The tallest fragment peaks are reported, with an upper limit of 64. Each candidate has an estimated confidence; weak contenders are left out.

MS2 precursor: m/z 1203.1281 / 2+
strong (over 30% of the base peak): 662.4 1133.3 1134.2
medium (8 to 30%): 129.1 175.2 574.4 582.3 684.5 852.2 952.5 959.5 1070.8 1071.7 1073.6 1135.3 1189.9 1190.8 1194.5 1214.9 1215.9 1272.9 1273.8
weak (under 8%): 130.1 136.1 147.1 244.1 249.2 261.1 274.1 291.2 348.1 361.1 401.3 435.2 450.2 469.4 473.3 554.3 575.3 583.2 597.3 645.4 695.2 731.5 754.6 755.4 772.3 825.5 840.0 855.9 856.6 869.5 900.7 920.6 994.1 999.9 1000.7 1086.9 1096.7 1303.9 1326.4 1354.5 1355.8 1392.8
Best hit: IFSAYIKEVEERPAPTPWGSK (99%)
Mods: none
Monoisotopic mass: 2404.2427 Da
Error: -0.4 ppm
Intensity explained: 17%
Bond coverage: 11 of 20
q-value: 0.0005
Precursor neutral mass: 2404.242 Da
Order taken from the database: I1-F2, K7-E8, V9-E11, R12-A14, P15-T16, P17-W18, G19-S20
Matched peaks:
  129.1 y1-H2O
  136.1 immonium Y
  147.1 y1
  261.1 b2
  274.1 y3-NH3
  291.2 y3
  348.1 b3
  401.3 b4-H2O
  554.3 a5
  574.4 y5
  575.3 y5 isotope
  582.3 b5
  583.2 b5 isotope
  695.2 b6
  754.6 y7-H2O
  755.4 y7-NH3
  772.3 y7
  825.5 y8-H2O
  952.5 b8
  994.1 y17 2+
  1096.7 y10

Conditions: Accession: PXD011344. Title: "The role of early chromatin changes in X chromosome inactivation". Sample source (organism): Mus musculus. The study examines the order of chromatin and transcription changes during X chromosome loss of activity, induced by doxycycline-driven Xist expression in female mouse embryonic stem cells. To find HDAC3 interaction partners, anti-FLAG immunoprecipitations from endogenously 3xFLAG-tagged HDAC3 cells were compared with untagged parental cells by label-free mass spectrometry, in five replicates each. Experimental condition: strain: TX1072 female embryonic stem cell line or derived clone; material: embryonic stem cell nuclear extract; extract: anti-FLAG immunoprecipitation, on-bead digest. The enzyme used for digestion was trypsin. Spectra were acquired by HCD fragmentation; the instrument was Orbitrap Fusion. Expect fragment mass errors of up to 0.5 m/z.